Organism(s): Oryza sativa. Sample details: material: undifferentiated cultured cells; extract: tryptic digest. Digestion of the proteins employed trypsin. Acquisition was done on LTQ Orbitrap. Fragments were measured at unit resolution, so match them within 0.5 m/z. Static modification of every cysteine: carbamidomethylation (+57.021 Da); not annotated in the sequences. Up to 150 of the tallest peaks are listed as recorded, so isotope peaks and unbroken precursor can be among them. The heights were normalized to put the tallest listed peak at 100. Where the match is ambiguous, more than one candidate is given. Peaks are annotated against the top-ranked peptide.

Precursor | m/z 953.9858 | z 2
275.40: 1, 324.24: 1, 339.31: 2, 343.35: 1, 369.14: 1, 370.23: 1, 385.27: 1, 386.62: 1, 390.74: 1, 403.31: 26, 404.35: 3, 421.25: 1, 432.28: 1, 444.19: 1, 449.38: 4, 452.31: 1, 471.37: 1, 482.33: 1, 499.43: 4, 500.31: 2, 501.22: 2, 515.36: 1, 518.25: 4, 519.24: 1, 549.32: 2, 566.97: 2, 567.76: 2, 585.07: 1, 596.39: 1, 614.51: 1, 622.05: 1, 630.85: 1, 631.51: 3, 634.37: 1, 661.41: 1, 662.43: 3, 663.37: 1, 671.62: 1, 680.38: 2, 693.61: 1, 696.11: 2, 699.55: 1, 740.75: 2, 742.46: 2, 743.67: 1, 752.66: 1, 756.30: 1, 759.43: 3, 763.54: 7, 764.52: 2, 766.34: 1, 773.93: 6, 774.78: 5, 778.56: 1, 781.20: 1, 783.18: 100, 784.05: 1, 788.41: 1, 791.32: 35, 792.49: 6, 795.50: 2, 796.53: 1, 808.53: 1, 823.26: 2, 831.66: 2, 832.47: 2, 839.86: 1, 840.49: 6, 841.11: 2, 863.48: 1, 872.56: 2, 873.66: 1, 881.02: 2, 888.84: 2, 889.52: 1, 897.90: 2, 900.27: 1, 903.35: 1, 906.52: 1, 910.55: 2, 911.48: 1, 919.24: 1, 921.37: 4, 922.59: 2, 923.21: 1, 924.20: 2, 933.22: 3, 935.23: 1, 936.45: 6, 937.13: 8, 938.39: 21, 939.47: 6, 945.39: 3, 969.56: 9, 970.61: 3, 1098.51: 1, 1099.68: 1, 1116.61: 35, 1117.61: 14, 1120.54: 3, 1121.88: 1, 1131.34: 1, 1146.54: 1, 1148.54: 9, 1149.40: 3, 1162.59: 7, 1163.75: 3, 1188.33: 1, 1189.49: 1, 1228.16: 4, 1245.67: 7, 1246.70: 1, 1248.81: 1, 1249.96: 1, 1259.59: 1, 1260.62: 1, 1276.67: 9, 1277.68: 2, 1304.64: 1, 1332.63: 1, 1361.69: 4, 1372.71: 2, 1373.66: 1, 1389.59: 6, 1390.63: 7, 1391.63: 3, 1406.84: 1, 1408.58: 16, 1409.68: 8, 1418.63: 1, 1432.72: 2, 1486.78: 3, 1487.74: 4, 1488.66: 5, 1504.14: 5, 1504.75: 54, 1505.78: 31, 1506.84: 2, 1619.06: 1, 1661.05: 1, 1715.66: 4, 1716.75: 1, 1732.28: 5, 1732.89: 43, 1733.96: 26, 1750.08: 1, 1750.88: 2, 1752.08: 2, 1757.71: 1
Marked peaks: 403.31 -> y3, 404.35 -> y3 M+1, 518.25 -> y4, 519.24 -> y4 M+1, 662.43 -> b5, 663.37 -> b5 M+1, 742.46 -> y6-NH3, 759.43 -> y6, 773.93 -> y12-H2O 2+, 783.18 -> y12 2+, 791.32 -> b6, 792.49 -> b6 M+1, 840.49 -> y13 2+, 910.55 -> a7, 921.37 -> b7-NH3, 938.39 -> b7, 939.47 -> b7 M+1, 969.56 -> y8, 970.61 -> y8 M+1, 1116.61 -> y9, 1117.61 -> y9 M+1, 1120.54 -> a9, 1148.54 -> b9, 1149.40 -> b9 M+1, 1245.67 -> y10, 1246.70 -> y10 M+1, 1276.67 -> b10, 1277.68 -> b10 M+1, 1361.69 -> a11, 1389.59 -> b11, 1390.63 -> y11-H2O, 1408.58 -> y11, 1409.68 -> y11 M+1, 1486.78 -> b12-H2O, 1487.74 -> b12-NH3, 1488.66 -> b12-NH3 M+1, 1504.75 -> b12, 1505.78 -> b12 M+1, 1732.89 -> b14, 1733.96 -> b14 M+1
Leading candidate: INDRYEFPLQLDLDR
How sure: toss-up, 50%
Alternative assignments: INDRYEFPIQLDLDR - toss-up, 50%